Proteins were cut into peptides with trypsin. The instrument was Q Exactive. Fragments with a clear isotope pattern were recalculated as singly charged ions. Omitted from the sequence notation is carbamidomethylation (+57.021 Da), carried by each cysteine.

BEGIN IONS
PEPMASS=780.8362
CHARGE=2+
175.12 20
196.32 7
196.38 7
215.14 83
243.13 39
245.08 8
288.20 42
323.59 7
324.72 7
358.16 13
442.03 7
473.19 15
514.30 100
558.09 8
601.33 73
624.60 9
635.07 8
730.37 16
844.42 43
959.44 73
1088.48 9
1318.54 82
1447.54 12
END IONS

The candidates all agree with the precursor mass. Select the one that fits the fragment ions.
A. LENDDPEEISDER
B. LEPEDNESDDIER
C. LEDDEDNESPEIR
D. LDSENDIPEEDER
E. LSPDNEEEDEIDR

C
How many b and y ions does each candidate match? 3 for A, 3 for B, 12 for C, 1 for D and 1 for E.

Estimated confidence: secure, 99%
Fragment assignments: y1 (175.12); y2 (288.20); y4 (514.30); y5 (601.33); y6 (730.37); y7 (844.42); y8 (959.44); y9 (1088.48); y11 (1318.54); b2 (243.13); b3 (358.16); b4 (473.19); a2 (215.14); internal ED (245.08)